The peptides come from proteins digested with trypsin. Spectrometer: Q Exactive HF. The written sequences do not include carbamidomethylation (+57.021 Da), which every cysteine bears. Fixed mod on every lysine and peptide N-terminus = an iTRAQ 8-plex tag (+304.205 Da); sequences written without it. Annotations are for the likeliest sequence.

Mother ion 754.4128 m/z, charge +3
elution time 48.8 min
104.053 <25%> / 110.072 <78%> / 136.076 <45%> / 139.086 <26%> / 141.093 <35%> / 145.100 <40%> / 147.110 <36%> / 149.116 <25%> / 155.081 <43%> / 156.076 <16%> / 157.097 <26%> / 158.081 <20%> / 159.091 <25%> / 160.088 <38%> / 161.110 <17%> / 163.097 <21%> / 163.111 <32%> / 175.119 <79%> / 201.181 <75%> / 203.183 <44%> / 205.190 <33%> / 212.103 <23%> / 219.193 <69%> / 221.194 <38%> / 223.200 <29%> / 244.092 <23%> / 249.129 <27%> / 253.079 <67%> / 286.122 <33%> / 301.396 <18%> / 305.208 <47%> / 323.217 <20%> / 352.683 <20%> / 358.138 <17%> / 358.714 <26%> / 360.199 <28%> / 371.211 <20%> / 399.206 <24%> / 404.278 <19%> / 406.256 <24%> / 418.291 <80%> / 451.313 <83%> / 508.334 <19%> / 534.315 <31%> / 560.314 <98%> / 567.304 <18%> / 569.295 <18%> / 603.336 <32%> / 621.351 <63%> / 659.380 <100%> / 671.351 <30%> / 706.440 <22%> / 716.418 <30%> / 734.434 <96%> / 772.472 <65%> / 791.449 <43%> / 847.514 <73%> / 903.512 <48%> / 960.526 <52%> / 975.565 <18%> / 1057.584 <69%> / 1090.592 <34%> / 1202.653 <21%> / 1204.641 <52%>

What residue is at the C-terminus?
R (arginine).

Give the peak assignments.
y6 at 659.380 | y5 at 560.314 | b4 at 734.434 | y1 at 175.119 | b5 at 847.514 | y10 at 1057.584 | y7 at 772.472 | b3 at 621.351 | b8 at 1204.641 | y9 at 960.526 | y8 at 903.512 | b7 at 1090.592 | int PGM at 286.122 | b3-H2O at 603.336 | b2 at 534.315 | b4-H2O at 716.418 | y3 at 360.199 | immonium M at 104.053 | int PGMI at 399.206 | b1 at 406.256 | a4 at 706.440 | b6 at 975.565

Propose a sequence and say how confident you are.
{"TQSLIQDNPGMIVSIANR": "99%"}

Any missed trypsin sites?
Zero missed sites.

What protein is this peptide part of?
Serine proteinase inhibitor B3 (SERPINB3, A0A0N9MP48), residues 111 to 128 (not unique: other genes encoding it, 1).

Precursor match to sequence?
The error is +0.6 ppm, given a calculated m/z of 754.4123.